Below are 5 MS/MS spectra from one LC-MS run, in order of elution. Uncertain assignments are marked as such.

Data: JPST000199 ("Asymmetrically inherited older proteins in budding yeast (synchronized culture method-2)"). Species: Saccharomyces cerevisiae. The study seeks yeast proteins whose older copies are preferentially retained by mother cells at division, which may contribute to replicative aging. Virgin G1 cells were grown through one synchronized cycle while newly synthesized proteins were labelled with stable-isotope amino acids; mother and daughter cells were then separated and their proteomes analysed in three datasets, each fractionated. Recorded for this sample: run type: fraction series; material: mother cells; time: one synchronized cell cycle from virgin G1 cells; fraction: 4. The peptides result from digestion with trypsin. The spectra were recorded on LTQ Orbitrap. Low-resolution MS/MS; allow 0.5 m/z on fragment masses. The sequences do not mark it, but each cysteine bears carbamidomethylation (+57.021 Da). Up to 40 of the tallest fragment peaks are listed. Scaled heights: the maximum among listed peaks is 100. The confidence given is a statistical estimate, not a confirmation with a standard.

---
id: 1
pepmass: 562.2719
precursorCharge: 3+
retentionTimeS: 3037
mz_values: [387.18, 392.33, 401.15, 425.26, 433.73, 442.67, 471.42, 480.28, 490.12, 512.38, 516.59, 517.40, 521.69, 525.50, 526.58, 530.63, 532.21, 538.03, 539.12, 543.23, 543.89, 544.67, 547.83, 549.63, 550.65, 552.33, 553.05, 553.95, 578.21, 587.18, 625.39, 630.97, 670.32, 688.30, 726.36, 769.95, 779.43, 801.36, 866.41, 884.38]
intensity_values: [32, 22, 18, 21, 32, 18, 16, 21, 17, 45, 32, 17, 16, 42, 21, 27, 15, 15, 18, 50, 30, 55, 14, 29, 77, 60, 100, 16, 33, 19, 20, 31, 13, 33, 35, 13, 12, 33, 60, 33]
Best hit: NNKDDTISATISYDK 0.99
Matched intensity: 36%; Bonds covered: 7 of 14; Order taken from the database: N1-T6, S8-A9, Y13-D14
Matched peaks: 425.26 y(3) +YDK, 512.38 y(4) +S, 625.39 y(5) +I, 726.36 y(6) +T, 884.38 y(8) +SA, 442.67 y(8)²⁺, 688.30 b(6), 801.36 b(7) +I, 401.15 b(7)²⁺, 480.28 b(9)²⁺ +SA, 530.63 b(10)²⁺ +T, 630.97 b(12)²⁺ +IS, 769.95 b(14)²⁺ +YD, 779.43 y(7)-H2O, 670.32 b(6)-H2O, 392.33 b(7)-H2O²⁺, 471.42 b(9)-H2O²⁺, 587.18 b(5) or b(11)²⁺

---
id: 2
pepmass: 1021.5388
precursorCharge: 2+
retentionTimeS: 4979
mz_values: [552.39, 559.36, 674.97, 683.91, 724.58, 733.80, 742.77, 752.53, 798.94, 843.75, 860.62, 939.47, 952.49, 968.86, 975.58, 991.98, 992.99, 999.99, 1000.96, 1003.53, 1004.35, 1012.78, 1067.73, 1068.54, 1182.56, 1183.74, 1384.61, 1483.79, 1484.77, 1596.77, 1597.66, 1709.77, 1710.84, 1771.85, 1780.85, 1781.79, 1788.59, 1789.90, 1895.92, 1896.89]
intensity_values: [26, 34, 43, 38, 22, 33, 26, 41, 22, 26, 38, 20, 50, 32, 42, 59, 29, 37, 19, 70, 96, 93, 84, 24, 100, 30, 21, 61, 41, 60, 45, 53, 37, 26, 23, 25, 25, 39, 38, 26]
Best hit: RPNAISIAEDDTTVIIADK 0.99
Matched intensity: 65%; Bonds covered: 11 of 18; Order taken from the database: R1-I5, S6-I7, A8-E9
Matched peaks: 559.36 y(5), 860.62 y(8) +TTV, 975.58 y(9) +D, 552.39 b(5), 752.53 b(7) +SI, 952.49 b(9) +AE, 1067.73 b(10) +D, 1182.56 b(11) +D, 1384.61 b(13) +TT, 1483.79 b(14) +V, 1596.77 b(15) +I, 798.94 b(15)²⁺, 1709.77 b(16) +I, 1780.85 b(17) +A, 1895.92 b(18) +D, 1771.85 y(17)-NH3, 939.47 b(18)-H2O²⁺, 724.58 a(7), 1012.78 prec-H2O²⁺, 1068.54 b(10) iso1, 1183.74 b(11) iso1, 1484.77 b(14) iso1, 1597.66 b(15) iso1, 1710.84 b(16) iso1, 1781.79 b(17) iso1, 1896.89 b(18) iso1

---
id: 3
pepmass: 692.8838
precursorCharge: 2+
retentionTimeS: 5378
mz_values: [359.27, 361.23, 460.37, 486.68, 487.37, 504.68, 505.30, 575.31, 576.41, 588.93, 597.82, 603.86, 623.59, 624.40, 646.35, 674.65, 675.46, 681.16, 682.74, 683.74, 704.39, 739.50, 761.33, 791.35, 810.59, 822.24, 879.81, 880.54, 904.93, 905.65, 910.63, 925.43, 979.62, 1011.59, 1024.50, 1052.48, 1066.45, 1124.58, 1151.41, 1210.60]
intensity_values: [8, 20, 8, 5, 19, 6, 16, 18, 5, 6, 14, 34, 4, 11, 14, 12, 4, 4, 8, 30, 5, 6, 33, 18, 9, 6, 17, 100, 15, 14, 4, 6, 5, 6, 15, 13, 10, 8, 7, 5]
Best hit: none found

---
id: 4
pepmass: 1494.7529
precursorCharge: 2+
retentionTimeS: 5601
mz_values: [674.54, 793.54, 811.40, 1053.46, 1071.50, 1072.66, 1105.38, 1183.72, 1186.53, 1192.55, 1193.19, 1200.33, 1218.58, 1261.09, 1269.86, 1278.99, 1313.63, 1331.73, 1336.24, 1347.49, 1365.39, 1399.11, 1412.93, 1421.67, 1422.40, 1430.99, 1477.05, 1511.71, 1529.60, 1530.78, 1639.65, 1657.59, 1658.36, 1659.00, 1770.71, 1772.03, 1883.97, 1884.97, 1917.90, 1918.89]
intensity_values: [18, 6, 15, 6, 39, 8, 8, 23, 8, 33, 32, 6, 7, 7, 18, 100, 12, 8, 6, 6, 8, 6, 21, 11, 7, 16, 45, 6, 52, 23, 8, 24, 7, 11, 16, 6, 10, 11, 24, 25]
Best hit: FVADGDIGSGSVIIKPFVDMEHPETSIK 0.90
Matched intensity: 77%; Bonds covered: 12 of 27; Order taken from the database: F1-A3, G5-D6, I7-V12, P16-V18, M20-E21, P23-S26, I27-K28
Matched peaks: 674.54 y(6), 811.40 y(7) +H, 1071.50 y(9) +ME, 1186.53 y(10) +D, 1529.60 y(13) +PFV, 1657.59 y(14) +K, 1770.71 y(15) +I, 1883.97 y(16) +I, 1192.55 y(22)²⁺, 1278.99 y(24)²⁺ +GD, 1336.24 y(25)²⁺ +D, 1105.38 b(12), 1218.58 b(13) +I, 1331.73 b(14) +I, 1917.90 b(19), 1365.39 b(26)²⁺, 793.54 y(7)-H2O, 1053.46 y(9)-H2O, 1511.71 y(13)-H2O, 1639.65 y(14)-H2O, 1183.72 y(22)-H2O²⁺, 1269.86 y(24)-H2O²⁺, 1200.33 b(13)-H2O, 1313.63 b(14)-H2O, 1421.67 b(27)²⁺ or y(27)²⁺, 1072.66 y(9) iso1, 1530.78 y(13) iso1, 1884.97 y(16) iso1, 1918.89 b(19) iso1

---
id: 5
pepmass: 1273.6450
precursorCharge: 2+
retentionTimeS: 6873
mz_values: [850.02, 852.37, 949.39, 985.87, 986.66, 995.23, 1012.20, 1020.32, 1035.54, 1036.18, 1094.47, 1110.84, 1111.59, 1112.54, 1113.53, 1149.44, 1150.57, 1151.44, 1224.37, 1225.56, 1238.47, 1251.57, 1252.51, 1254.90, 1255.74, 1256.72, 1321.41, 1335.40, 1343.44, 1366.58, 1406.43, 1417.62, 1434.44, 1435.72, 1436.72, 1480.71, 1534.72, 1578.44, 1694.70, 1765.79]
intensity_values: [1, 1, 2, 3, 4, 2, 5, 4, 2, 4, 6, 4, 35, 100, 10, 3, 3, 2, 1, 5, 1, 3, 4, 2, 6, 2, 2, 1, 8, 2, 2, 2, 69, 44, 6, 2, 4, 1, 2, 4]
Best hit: VCQYMVACVPLLPPPEDVAFLK 0.90
Matched intensity: 79%; Bonds covered: 6 of 21; Order taken from the database: V1-V6, P10-L11, P13-K22
Matched peaks: 1112.54 y(10), 1225.56 y(11) +L, 1435.72 y(13) +PL, 1534.72 y(14) +V, 1694.70 y(15) +C, 1765.79 y(16) +A, 1012.20 b(8), 1111.59 b(9) +V, 1321.41 b(11) +PL, 1434.44 b(12) +L, 1113.53 y(10) iso1, 1436.72 y(13) iso1